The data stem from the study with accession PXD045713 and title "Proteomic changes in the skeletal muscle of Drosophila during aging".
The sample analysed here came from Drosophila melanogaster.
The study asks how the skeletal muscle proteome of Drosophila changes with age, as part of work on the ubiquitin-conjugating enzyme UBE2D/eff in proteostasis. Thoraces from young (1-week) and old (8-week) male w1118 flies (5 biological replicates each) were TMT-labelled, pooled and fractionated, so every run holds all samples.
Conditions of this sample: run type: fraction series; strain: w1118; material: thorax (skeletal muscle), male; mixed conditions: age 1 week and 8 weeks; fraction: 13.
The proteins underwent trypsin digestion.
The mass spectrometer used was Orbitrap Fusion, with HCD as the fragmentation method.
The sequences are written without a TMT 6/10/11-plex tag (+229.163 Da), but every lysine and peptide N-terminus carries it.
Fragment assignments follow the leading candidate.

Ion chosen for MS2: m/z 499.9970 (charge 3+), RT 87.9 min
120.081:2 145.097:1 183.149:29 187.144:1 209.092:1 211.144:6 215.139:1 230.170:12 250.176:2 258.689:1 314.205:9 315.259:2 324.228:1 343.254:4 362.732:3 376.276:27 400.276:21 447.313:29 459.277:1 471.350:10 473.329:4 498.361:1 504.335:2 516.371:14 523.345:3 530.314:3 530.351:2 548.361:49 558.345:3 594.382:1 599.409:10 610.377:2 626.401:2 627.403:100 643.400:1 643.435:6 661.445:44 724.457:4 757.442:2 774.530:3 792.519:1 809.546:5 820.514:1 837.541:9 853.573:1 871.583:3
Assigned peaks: 376.276: y1, 447.313: y2, 548.361: y3, 661.445: y4, 774.530: y5, 871.583: y6, 343.254: b1, 400.276: b2, 627.403: b4, 724.457: b5, 837.541: b6, 530.351: y3-H2O, 643.435: y4-H2O, 853.573: y6-H2O, 610.377: b4-NH3, 820.514: b6-NH3, 315.259: a1, 471.350: a3, 599.409: a4, 809.546: a6, 183.149: PI-CO internal, 187.144: LT-CO internal, 211.144: PI internal, 215.139: LT internal, 324.228: PIL internal, 230.170: tag ion
Match: LGVQPILTAK, 0.99
Modifications: only the fixed ones
Chemical formula: C64[13C]8H126N14[15N]2O17
Monoisotopic mass: 1496.9696 Da
Precursor mass error: -0.3 ppm
Bond coverage: 8 of 9
From protein: Jitterbug, isoform N (jbug, A0A0B4KFF9)
Location: 343-352
Protein's organism: Drosophila melanogaster
Observed mass: 1496.969 Da
Order taken from the database: V3-Q4